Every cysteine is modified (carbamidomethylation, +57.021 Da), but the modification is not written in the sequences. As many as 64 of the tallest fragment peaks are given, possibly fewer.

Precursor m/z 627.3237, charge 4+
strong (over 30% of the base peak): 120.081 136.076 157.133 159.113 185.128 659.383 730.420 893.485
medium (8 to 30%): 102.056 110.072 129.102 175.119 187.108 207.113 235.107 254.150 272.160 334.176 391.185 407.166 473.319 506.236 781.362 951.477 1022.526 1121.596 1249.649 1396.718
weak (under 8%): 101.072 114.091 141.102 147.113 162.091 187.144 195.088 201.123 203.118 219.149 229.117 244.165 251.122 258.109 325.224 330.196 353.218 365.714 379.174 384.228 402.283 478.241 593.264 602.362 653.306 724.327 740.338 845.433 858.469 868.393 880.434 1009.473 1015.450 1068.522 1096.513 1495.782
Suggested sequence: ALSVFSPDGHVFQVEYAGEAVKR (0.99)
PTMs: none | Molecular formula: C114H172N30O34 | Calculated mass: 2505.2652 Da | Bonds covered: 17 of 22 | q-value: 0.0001 | Taxon: Neurospora crassa | Measured neutral mass: 2505.266 Da | Order taken from the database: A1-L2, F5-S6, P7-D8, G9-H10, V21-K22
Labelled peaks: 157.133: a2, 120.081: imm F, 159.113: int SV-CO, 185.128: b2, 659.383: y6, 136.076: imm Y, 730.420: y7, 893.485: y8, 254.150: b3-H2O, 187.108: int SV, 175.119: y1, 1022.526: y9, 207.113: int FS-CO, 473.319: y4, 1396.718: y12, 235.107: int FS, 951.477: y17++, 506.236: int PDGHV, 1121.596: y10, 272.160: b3, 407.166: int PDGH, 102.056: imm E, 110.072: imm H, 334.176: int SVF, 1249.649: y11, 244.165: a3, 330.196: y6++, 201.123: int LS, 101.072: imm Q, 602.362: y5, 653.306: int PDGHVF, 195.088: int GH, 353.218: b4-H2O, 365.714: y7++, 845.433: y15++, 402.283: y3, 258.109: int AGE, 1495.782: y13, 1068.522: y19++, 229.117: int VE

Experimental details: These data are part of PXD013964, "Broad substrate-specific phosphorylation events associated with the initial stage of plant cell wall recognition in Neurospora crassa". The sample originates from Neurospora crassa. Experimental condition: strain: FGSC 2489; genotype: wild type; medium: Vogel's salts, pre-grown on 2% sucrose; treatment: glucomannodextrins; dose: 2 mM; time: 2 minute. Proteolytic enzyme: trypsin. Acquisition instrument: Q Exactive.